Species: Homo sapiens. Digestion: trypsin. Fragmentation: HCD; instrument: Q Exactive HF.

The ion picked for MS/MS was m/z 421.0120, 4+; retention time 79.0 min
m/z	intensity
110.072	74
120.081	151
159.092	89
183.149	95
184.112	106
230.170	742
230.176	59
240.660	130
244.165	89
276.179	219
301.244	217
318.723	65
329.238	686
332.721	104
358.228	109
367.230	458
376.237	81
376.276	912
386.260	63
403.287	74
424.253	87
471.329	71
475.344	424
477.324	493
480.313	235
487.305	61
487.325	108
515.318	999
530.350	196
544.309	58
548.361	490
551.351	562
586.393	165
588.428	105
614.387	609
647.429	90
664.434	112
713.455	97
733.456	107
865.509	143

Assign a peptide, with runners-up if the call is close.
(tmt)-HLAISNMPLVK(tmt) (prob. 0.99)

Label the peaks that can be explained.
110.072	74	imm. H
120.081	151	none
159.092	89	none
183.149	95	none
184.112	106	none
230.170	742	intact tag
230.176	59	none
240.660	130	b2²⁺
244.165	89	none
276.179	219	b3²⁺
301.244	217	none
318.723	65	none
329.238	686	none
332.721	104	b4²⁺
358.228	109	none
367.230	458	b1
376.237	81	b5²⁺
376.276	912	y1
386.260	63	none
403.287	74	none
424.253	87	b6-H2O²⁺
471.329	71	none
475.344	424	y2
477.324	493	none
480.313	235	b2
487.305	61	none
487.325	108	none
515.318	999	none
530.350	196	none
544.309	58	none
548.361	490	none
551.351	562	b3
586.393	165	none
588.428	105	y3
614.387	609	none
647.429	90	none
664.434	112	b4
713.455	97	none
733.456	107	b5-H2O
865.509	143	b6
Apparently also in the isolation window: (tmt)-VWVVATK(tmt) (3+), giving y2 = 477.324, b2 = 515.318, y3 = 548.361, b3 = 614.387, y4 = 647.429, b4 = 713.455